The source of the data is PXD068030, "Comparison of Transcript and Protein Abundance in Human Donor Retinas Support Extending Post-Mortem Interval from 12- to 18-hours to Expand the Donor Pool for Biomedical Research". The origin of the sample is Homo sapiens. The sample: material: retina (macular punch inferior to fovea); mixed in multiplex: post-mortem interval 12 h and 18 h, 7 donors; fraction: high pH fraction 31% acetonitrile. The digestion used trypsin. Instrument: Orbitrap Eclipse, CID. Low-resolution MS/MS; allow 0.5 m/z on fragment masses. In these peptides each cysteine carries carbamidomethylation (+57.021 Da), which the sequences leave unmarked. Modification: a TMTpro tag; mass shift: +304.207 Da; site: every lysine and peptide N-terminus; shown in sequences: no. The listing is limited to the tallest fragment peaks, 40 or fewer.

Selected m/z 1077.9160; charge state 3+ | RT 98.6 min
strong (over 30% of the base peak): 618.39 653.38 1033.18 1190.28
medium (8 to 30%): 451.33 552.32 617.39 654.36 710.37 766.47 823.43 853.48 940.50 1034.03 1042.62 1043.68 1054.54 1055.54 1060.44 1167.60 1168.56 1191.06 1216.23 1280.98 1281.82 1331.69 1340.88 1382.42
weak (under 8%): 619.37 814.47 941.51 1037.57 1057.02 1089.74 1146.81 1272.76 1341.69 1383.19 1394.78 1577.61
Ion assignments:
* 451.33 = y1+
* 552.32 = y2+
* 653.38 = y3+
* 766.47 = y4+
* 853.48 = y5+
* 940.50 = y6+
* 1054.54 = y7+
* 1167.60 = y8+
* 1394.78 = y10+
* 618.39 = b3+
* 814.47 = b5+
* 1042.62 = b7+
* 1331.69 = b10+
* 1033.18 = b16++
* 1089.74 = b17++
* 1146.81 = b18++
* 1190.28 = b19++
* 1340.88 = b22++
* 1037.57 = y7-NH3+
* 1382.42 = b23-H2O++
* 619.37 = b3+ isotope
* 654.36 = y3+ isotope
* 941.51 = y6+ isotope
* 1043.68 = b7+ isotope
* 1055.54 = y7+ isotope
* 1168.56 = y8+ isotope
Interpretation: ISIPVDISDSDMM(+15.99)LNIINSSITTK
P(correct): 60%
Not ruled out: ISIPVDISDSDM(+15.99)MLNIINSSITTK [35%]
The doubt is over which residue is modified.
Protein match: T-complex protein 1 subunit gamma (CCT3, P49368); Protein positions: 140-163; Neutral mass: 3230.726 Da